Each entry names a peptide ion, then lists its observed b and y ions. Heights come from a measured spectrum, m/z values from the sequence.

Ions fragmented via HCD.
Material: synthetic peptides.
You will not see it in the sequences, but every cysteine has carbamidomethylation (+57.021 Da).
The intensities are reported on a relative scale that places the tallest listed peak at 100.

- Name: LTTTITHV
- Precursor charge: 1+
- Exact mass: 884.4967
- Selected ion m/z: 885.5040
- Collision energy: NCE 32
Mass Height annotation
215.139 18 b2
255.145 100 y2
316.187 9 b3
356.193 87 y3
417.234 17 b4
469.277 13 y4
530.318 7 b5
570.325 13 y5
631.366 9 b6
671.372 11 y6
768.425 20 b7
772.420 5 y7
END

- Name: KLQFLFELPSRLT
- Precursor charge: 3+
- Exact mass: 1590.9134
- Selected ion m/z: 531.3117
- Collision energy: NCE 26
Mass Height annotation
287.171 42 y5^2
315.702 1 b5^2
343.713 6 y6^2
370.245 3 b3
389.237 3 b6^2
453.758 4 b7^2
476.283 5 y4
517.313 3 b4
573.336 100 y5
630.397 14 b5
686.420 8 y6
777.466 10 b6
815.462 4 y7
906.508 43 b7
1019.592 8 b8
END

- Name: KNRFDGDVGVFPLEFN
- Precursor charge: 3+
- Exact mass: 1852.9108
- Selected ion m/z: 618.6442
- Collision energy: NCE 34
Mass Height annotation
133.061 23 y1
280.129 15 y2
409.172 2 y3
417.199 6 b7^2
466.733 8 b8^2
495.244 24 b9^2
544.778 63 b10^2
618.312 100 b11^2
661.342 8 b5
666.838 18 b12^2
723.380 15 b13^2
787.902 14 b14^2
833.390 11 b7
932.458 4 b8
989.480 13 b9
1088.548 22 b10
1235.617 19 b11
END

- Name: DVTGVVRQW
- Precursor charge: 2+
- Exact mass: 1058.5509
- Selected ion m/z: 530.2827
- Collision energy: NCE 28
Mass Height annotation
205.097 7 y1
215.103 46 b2
316.150 13 b3
333.156 2 y2
344.200 4 y5^2
373.172 13 b4
423.235 26 y7^2
472.240 9 b5
489.257 24 y3
571.309 4 b6
588.325 75 y4
687.394 21 y5
727.410 7 b7
744.415 69 y6
845.463 100 y7
855.468 7 b8
END

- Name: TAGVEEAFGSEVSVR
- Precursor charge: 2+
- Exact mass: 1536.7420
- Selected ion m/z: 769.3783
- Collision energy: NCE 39
Mass Height annotation
173.092 47 b2
175.119 37 y1
230.114 100 b3
274.187 5 y2
329.182 10 b4
361.219 15 y3
458.225 6 b5
460.288 23 y4
589.330 3 y5
676.362 17 y6
733.384 63 y7
880.452 73 y8
951.489 65 y9
1080.532 50 y10
1209.575 51 y11
1308.643 2 y12
1365.664 13 y13
END